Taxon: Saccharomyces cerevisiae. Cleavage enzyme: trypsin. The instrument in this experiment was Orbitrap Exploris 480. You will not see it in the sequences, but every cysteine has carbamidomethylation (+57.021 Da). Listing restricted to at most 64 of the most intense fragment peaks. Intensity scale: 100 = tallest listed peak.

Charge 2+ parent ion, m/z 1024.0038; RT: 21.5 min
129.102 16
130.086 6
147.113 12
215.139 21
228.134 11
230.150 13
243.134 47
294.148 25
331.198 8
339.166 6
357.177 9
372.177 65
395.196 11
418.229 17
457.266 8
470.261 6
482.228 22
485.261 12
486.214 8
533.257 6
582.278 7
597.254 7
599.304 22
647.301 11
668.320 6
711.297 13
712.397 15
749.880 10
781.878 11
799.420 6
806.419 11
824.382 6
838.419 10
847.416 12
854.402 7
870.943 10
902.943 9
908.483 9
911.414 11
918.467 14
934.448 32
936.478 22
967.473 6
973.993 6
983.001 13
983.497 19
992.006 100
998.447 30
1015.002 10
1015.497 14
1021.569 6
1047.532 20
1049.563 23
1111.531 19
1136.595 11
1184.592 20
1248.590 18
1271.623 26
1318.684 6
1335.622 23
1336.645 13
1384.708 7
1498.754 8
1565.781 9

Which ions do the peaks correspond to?
129.102 -> y1-H2O | 130.086 -> y1-NH3 | 147.113 -> y1 | 215.139 -> a2 | 228.134 -> internal IN | 230.150 -> y2-CH4SO | 243.134 -> b2 | 294.148 -> y2 | 331.198 -> y3-CH4SO | 339.166 -> internal EIN-H2O | 357.177 -> internal EIN | 372.177 -> b3 | 395.196 -> y3 | 418.229 -> y4-CH4SO | 457.266 -> a4 | 470.261 -> internal EINL | 482.228 -> y4 | 485.261 -> b4 | 533.257 -> y5-CH4SO | 582.278 -> b5-NH3 | 597.254 -> y5 | 599.304 -> b5 | 647.301 -> y6-CH4SO | 668.320 -> y12++ | 711.297 -> y6 | 749.880 -> y14-CH4SO++ | 781.878 -> y14++ | 799.420 -> b7 | 806.419 -> y15-CH4SO++ | 824.382 -> y7 | 838.419 -> y15++ | 847.416 -> y8-CH4SO | 870.943 -> y16-CH4SO++ | 902.943 -> y16++ | 908.483 -> a8 | 911.414 -> y8 | 918.467 -> b8-H2O | 934.448 -> y9-CH4SO | 936.478 -> b8 | 992.006 -> parent-CH4SO++ | 998.447 -> y9 | 1015.002 -> parent-H2O++ | 1015.497 -> parent-NH3++ | 1021.569 -> a9 | 1047.532 -> y10-CH4SO | 1049.563 -> b9 | 1111.531 -> y10 | 1136.595 -> b10 | 1184.592 -> y11-CH4SO | 1248.590 -> y11 | 1271.623 -> y12-CH4SO | 1335.622 -> y12 | 1384.708 -> y13-CH4SO | 1498.754 -> y14-CH4SO | 1565.781 -> b14

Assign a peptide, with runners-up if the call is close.
LEEINLSHLSSLNDSTM(+15.99)K
Confidence in the match: 99%

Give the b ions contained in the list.
b2, b3, b4, b5, b7, b8, b9, b10 and b14.

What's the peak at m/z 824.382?
The annotation at m/z 824.382 is y7, which stands for the last 7 residues (LNDSTMK), charge 1+.

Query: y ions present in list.
y1, y2, y3, y4, y5, y6, y7, y8, y9, y10, y11, y12, y14, y15 and y16.

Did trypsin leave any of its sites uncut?
No missed sites.